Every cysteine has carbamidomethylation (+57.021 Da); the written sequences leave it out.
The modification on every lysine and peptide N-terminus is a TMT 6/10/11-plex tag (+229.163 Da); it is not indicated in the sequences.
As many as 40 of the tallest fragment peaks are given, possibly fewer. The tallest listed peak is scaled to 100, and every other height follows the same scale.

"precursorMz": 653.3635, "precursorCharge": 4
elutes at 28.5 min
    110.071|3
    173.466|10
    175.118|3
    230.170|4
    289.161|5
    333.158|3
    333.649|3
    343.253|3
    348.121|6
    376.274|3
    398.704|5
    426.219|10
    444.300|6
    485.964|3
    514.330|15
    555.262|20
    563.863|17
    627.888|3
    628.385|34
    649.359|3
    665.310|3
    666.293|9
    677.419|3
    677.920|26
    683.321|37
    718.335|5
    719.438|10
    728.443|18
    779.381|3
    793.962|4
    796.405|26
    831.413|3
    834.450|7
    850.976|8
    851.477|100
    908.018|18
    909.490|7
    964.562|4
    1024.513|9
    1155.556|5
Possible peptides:
1. LTPEKVEVTMDILQEHNR, probability 99%
Chemical formula: C108[13C]8H194N28[15N]2O35S | Calculated mass: 2609.4253 Da | Error: -0.1 ppm | Explained intensity: 90% | Observed mass: 2609.425 Da
Fragment assignments: b11(2+) at 851.48, y5 at 683.32, b7(2+) at 628.39, b8(2+) at 677.92, y6 at 796.41, y4 at 555.26, b9(2+) at 728.44, b12(2+) at 908.02, b6(2+) at 563.86, b5(2+) at 514.33, y3 at 426.22, b9-H2O(2+) at 719.44, y8 at 1024.51, y5-NH3 at 666.29, y7 at 909.49, b2 at 444.30, TMD internal at 348.12, y6(2+) at 398.70, y9 at 1155.56, y2 at 289.16, b10(2+) at 793.96, b13(2+) at 964.56, intact tag at 230.17, y1 at 175.12, y5-NH3(2+) at 333.65, b1 at 343.25, y5-H2O at 665.31, imm. H at 110.07, y5-H2O(2+) at 333.16, y6-NH3 at 779.38

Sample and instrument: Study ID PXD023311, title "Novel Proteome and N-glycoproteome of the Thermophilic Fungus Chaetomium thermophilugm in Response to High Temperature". The biological material was derived from Thermochaetoides thermophila. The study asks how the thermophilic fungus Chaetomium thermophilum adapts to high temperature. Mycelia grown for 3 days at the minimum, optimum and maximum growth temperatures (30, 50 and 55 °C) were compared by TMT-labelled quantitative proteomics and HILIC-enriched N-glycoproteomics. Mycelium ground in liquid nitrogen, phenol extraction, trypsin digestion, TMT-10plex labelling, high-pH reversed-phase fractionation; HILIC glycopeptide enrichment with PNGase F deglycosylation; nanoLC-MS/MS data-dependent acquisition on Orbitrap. Conditions of this sample: strain: CGMCC 3.17990; material: mycelium; medium: CCM medium; time: 3 days growth; temperature: 30, 50 and 55 °C mixed in one TMT set; fraction: 4. Peptides were generated by digestion with trypsin. Instrument: Q Exactive Plus; fragmentation: HCD.